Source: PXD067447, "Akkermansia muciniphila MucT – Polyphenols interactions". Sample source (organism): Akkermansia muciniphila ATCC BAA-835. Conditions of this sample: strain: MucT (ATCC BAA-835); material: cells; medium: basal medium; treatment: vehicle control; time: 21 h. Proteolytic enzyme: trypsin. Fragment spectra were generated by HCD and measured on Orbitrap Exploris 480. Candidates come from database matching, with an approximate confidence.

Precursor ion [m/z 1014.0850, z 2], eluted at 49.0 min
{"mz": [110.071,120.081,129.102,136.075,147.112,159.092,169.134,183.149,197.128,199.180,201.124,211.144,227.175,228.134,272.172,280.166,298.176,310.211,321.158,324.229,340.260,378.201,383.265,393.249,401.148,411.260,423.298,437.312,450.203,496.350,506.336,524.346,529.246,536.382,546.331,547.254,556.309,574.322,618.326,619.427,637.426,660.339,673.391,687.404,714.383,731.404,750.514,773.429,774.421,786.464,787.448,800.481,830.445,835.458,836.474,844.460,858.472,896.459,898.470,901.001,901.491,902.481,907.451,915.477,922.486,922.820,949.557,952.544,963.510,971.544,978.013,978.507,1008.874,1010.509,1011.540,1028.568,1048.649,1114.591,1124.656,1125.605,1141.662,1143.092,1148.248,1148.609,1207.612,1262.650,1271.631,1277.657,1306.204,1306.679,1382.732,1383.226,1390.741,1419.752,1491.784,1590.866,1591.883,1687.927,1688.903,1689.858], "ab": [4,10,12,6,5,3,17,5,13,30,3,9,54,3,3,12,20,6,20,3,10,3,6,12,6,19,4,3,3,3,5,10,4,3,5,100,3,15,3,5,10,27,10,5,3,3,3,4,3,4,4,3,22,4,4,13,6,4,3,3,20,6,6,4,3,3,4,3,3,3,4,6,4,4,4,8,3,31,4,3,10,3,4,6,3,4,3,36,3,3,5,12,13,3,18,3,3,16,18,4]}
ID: LILPVTLYVNAGILPEC[Propionamide]K - 90%
Calculated monoisotopic mass: 2026.1537 Da
Cleavages seen: 15 of 17
Source protein: Biotin/lipoyl attachment domain-containing protein (Amuc_0947, B2UQP4)
Protein positions: 309-326
Organism: Akkermansia muciniphila
Observed mass: 2026.155 Da
Fragment matches: y1-18 at 129.102 | imm(Y) at 136.075 | y1 at 147.112 | internal PV-28 at 169.134 | internal LP-28 at 183.149 | internal PV at 197.128 | a2 at 199.180 | internal VT at 201.124 | internal LP at 211.144 | b2 at 227.175 | internal PVT-18 at 280.166 | internal PVT at 298.176 | internal LPV at 310.211 | y2 at 321.158 | internal ILP at 324.229 | b3 at 340.260 | internal TLY at 378.201 | internal PEC[Propionamide] at 401.148 | internal LPVT at 411.260 | internal ILPV at 423.298 | b4 at 437.312 | y3 at 450.203 | y4-18 at 529.246 | b5 at 536.382 | y4 at 547.254 | internal PVTLY at 574.322 | b6 at 637.426 | y5 at 660.339 | internal PVTLYV at 673.391 | b7 at 750.514 | y6 at 773.429 | y7 at 830.445 | y15-18^2+ at 835.458 | y15^2+ at 844.460 | y16^2+ at 901.001 | y8 at 901.491 | y10 at 1114.591 | y11 at 1277.657 | y12 at 1390.741 | y13 at 1491.784 | y14 at 1590.866 | y15 at 1687.927